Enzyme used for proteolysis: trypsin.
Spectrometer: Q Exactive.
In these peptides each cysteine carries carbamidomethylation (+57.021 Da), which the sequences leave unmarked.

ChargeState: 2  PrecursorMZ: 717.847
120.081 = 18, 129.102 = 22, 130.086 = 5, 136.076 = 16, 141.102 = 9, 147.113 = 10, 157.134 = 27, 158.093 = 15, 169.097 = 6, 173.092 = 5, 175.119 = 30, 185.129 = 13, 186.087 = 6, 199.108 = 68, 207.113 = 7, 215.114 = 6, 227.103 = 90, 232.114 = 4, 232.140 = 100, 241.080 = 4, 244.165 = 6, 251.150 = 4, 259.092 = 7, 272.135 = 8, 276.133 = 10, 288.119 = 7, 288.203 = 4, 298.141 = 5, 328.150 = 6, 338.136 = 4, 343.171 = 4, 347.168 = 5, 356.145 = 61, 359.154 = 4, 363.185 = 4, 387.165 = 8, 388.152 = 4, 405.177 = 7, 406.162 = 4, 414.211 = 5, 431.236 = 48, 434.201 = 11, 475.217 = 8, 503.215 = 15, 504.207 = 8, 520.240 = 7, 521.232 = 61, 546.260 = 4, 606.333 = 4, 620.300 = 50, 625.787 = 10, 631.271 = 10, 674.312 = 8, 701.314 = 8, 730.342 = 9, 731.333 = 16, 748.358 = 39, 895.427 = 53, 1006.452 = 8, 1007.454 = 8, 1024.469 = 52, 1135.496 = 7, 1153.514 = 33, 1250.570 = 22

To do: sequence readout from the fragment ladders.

For precursor m/z 717.847 and charge 2+: neutral mass 1433.679 Da.

From a start of water plus a proton (19.018), the y ions read from the C-terminal end:
y1 175.119: +156.101 = R
y2 232.140: +57.021 = G
y3 347.168: +115.028 = D
y4 434.201: +87.033 = S
y5 521.232: +87.031 = S
y6 620.300: +99.068 = V
y7 748.358: +128.058 = Q
y8 895.427: +147.069 = F
y9 1024.469: +129.042 = E
y10 1153.514: +129.045 = E
y11 1250.570: +97.056 = P
Beyond the last y ion, up to the whole peptide (MH+): 184.12 = a gap (could be A + L/I, in either order)

That gives [184.12]PEEFQVSSDGR; these steps do not settle the rest.

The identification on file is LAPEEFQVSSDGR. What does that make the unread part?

184.12 Da is LA, whose residues add up to 184.121.
The peptide's calculated mass is 1433.679 Da.

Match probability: 0.99
Identified fragments:
  120.081 imm F
  141.102 internal AP-CO
  157.134 a2+
  158.093 y1-NH3+
  169.097 internal AP
  175.119 y1+
  185.129 b2+
  199.108 internal PE-CO
  215.114 y2-NH3+
  227.103 internal PE
  232.140 y2+
  241.080 internal EE-H2O
  259.092 internal EE
  276.133 internal FQ
  298.141 internal APE
  338.136 internal PEE-H2O
  347.168 y3+
  356.145 internal PEE
  387.165 internal EFQ-H2O
  388.152 internal EEF-H2O
  405.177 internal EFQ
  406.162 internal EEF
  434.201 y4+
  503.215 internal PEEF
  504.207 y5-NH3+
  521.232 y5+
  620.300 y6+
  625.787 y11++
  631.271 internal PEEFQ
  730.342 y7-H2O+
  731.333 y7-NH3+
  748.358 y7+
  895.427 y8+
  1006.452 y9-H2O+
  1007.454 y9-H2O+ isotope
  1024.469 y9+
  1135.496 y10-H2O+
  1153.514 y10+
  1250.570 y11+